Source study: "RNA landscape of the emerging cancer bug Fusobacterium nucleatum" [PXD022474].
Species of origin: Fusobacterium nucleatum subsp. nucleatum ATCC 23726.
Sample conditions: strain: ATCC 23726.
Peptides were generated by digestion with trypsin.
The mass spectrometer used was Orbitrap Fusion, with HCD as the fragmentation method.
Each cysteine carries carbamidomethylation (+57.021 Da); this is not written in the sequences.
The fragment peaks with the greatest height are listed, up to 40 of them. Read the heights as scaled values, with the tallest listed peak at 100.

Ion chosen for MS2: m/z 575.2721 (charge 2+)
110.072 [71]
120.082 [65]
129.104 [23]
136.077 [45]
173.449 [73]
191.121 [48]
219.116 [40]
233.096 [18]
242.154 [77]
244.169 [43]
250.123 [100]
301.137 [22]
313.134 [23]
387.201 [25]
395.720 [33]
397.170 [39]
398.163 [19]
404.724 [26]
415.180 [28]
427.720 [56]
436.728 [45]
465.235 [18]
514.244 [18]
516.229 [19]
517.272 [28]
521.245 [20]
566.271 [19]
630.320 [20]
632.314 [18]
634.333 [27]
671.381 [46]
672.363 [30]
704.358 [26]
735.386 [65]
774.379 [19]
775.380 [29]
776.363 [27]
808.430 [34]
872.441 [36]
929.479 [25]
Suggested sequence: NYHTLM(+31.99)NPK, fairly high, 90%
Molecular formula: C49H76N14O16S
Mass error: +1.0 ppm
Intensity explained: 44%
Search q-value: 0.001
Source protein: Major outer membrane protein (HMPREF0397_1003, D5RCR8)
Matched peaks:
110.072: imm. H
129.104: y1-H2O
136.077: imm. Y
244.169: y2
250.123: a2
397.170: b3-H2O
415.180: b3
427.720: y7-H2O++
436.728: y7++
516.229: b4
521.245: y4
566.271: precursor-H2O++
634.333: y5
735.386: y6
872.441: y7